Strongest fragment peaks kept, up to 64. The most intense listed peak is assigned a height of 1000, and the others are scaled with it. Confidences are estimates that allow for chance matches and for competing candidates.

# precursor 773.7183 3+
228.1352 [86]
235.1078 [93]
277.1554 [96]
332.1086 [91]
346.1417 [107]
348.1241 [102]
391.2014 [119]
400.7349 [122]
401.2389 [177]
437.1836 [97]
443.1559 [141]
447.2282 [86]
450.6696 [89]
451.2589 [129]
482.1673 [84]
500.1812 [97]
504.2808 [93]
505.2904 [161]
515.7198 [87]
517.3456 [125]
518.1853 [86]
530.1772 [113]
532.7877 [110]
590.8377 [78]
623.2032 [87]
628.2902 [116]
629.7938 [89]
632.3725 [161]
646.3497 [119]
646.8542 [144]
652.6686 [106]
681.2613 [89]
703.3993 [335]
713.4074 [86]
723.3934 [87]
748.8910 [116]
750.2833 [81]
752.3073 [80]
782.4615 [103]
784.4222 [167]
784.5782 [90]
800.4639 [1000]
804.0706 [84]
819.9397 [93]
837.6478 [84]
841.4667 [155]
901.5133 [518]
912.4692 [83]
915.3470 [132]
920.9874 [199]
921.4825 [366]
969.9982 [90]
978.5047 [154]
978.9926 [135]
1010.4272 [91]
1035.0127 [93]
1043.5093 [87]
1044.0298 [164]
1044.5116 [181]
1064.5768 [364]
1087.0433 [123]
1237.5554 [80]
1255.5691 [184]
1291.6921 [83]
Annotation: int(LN) at 228.1352; b2 at 235.1078; int(LY) at 277.1554; int(SED) at 332.1086; b3-H2O at 346.1417; y7 2+ at 400.7349; int(C[Carbamidomethyl]LY) at 437.1836; y8 2+ at 451.2589; int(LYLN) at 504.2808; y4 at 517.3456; y9 2+ at 532.7877; y5 at 632.3725; y11 2+ at 646.3497; y11 2+ 13C at 646.8542; y16 3+ at 652.6686; y6 at 703.3993; y7-H2O at 782.4615; y13 2+ at 784.4222; y7 at 800.4639; y8 at 901.5133; y15-NH3 2+ at 912.4692; b7 at 915.3470; y15 2+ at 920.9874; y15 2+ 13C at 921.4825; y16-NH3 2+ at 969.9982; y16 2+ at 978.5047; b8-H2O at 1010.4272; y9 at 1064.5768; b10-H2O at 1237.5554; b10 at 1255.5691; y11 at 1291.6921
Top hit: FSEDC[Carbamidomethyl]LYLNIYTPADLTKR (confidence 0.99)
PTMs: carbamidomethylation on C5
Formula: C104H159N25O33S
Error: +3.4 ppm
Matched intensity: 61%
Bonds covered: 12 of 18
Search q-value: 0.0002
Precursor neutral mass: 2318.133 Da
Order not shown by the fragments: F1-S2, C5-L6, N9-I10, L16-R19

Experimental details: Derived from Ovis aries. Digestion of the proteins employed trypsin. Acquired on timsTOF Pro.